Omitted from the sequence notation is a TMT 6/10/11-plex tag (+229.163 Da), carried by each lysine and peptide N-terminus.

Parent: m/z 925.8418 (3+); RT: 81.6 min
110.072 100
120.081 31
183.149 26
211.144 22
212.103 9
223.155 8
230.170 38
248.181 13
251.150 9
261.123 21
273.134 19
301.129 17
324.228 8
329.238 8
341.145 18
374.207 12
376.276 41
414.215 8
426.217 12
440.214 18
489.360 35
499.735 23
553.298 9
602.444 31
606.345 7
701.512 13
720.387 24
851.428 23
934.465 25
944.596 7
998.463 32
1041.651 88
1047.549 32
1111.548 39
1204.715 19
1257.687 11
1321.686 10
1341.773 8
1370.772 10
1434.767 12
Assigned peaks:
110.07 → H immonium
1041.65 → y7
376.28 → y1
1111.55 → b7
230.17 → cleaved tag
489.36 → y2
998.46 → b6
1047.55 → b7-CH4SO
120.08 → F immonium
602.44 → y3
183.15 → int IP-CO
934.47 → b6-CH4SO
720.39 → b4
851.43 → b5
211.14 → int IP
261.12 → int M(+15.99)I
1204.72 → y8
273.13 → int HY-CO
341.15 → int PNE
440.21 → int PNEV
301.13 → int HY
701.51 → y4
1434.77 → b10
1257.69 → b9-CH4SO
1321.69 → b9
1370.77 → b10-CH4SO
553.30 → int PNEVI
212.10 → int PN
251.15 → int IH
223.16 → int IH-CO
1341.77 → y9
414.22 → int IHY
324.23 → int IPI
606.35 → b3
944.60 → y6
Call: FTQNMM(+15.99)IPIIHYPNEVIIK
Estimated confidence: very high
Other candidates: none close
Formula: C123[13C]8H209N27[15N]2O32S2 | Calculated monoisotopic mass: 2774.5269 Da | Precursor mass error: -8.4 ppm | Measured neutral mass: 2774.504 Da | Residues whose order the peaks leave open: F1-Q3, P8-I9, N14-E15

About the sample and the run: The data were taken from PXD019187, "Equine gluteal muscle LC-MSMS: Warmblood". The sample originates from Equus caballus. The protease used was trypsin. Acquisition was done on Q Exactive HF.